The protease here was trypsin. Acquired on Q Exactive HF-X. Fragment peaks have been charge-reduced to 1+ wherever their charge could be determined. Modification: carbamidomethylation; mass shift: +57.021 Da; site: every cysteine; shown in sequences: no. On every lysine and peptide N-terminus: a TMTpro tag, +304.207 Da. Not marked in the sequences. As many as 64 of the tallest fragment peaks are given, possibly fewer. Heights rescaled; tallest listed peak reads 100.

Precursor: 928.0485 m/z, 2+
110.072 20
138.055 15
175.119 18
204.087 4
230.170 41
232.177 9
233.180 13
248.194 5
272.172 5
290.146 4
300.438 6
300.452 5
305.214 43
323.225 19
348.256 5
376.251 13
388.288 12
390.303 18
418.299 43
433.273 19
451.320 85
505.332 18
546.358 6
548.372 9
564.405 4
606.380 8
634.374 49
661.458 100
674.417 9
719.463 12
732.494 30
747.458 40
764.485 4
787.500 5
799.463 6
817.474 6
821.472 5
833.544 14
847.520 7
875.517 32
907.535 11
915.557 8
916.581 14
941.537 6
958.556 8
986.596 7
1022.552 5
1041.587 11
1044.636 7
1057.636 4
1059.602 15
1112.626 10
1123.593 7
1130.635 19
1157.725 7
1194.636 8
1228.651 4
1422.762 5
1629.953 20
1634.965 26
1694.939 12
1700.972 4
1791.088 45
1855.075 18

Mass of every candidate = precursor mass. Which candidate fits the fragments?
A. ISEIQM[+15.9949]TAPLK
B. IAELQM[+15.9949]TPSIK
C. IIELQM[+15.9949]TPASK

A, which is ISEIQM[+15.9949]TAPLK. The b and y ions that match come to 13 for A, 3 for B and 2 for C.

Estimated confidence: secure
Peaks accounted for:
| m/z | ion |
|---|---|
| 305.214 | intact tag |
| 390.303 | a1 |
| 418.299 | b1 |
| 451.320 | y1 |
| 505.332 | b2 |
| 564.405 | y2 |
| 606.380 | a3 |
| 634.374 | b3 |
| 661.458 | y3 |
| 719.463 | a4 |
| 732.494 | y4 |
| 747.458 | b4 |
| 833.544 | y5 |
| 847.520 | a5 |
| 875.517 | b5 |
| 916.581 | y6-CH4SO |
| 958.556 | b6-CH4SO |
| 1022.552 | b6 |
| 1044.636 | y7-CH4SO |
| 1059.602 | b7-CH4SO |
| 1123.593 | b7 |
| 1130.635 | b8-CH4SO |
| 1157.725 | y8-CH4SO |
| 1194.636 | b8 |